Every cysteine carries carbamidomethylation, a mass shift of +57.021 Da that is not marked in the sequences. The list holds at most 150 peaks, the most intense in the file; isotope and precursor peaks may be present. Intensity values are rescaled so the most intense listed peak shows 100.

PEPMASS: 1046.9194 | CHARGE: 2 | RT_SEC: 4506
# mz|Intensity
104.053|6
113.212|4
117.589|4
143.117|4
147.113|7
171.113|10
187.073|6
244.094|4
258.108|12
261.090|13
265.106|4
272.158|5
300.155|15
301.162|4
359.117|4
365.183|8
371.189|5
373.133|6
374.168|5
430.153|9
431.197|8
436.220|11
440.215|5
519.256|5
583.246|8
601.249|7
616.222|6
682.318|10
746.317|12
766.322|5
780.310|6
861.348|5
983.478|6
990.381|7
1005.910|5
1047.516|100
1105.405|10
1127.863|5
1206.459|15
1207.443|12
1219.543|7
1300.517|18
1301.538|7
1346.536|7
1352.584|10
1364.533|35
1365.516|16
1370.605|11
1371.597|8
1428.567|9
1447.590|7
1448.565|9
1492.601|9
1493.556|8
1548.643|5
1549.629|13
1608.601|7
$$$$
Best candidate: LGEADDGAGTTDEDYM[+15.9949]AW[+31.9898]K
Assignment confidence: good, 90%
Theoretical neutral mass: 2091.8215 Da
Precursor error: +1.3 ppm
Explained intensity: 41%
Bond coverage: 14 of 18
Order not shown by the fragments: L1-G2, G7-A8, G9-T10
Peak labels:
ion	m/z
y1	147.113
y2	365.183
y3	436.220
y4	583.246
y5	746.317
y6	861.348
y7	990.381
y8	1105.405
y9	1206.459
y11	1364.533
y13	1492.601
b2	171.113
b3	300.155
b4	371.189
b6	601.249
y4-64	519.256
y5-64	682.318
y11-18	1346.536
a2	143.117
a3	272.158
internal GE	187.073
internal DGA	244.094
internal GEA	258.108
internal ADDG	359.117
internal GEAD	373.133
immonium M	104.053

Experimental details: The peptides come from proteins digested with trypsin. The spectra were recorded with HCD fragmentation.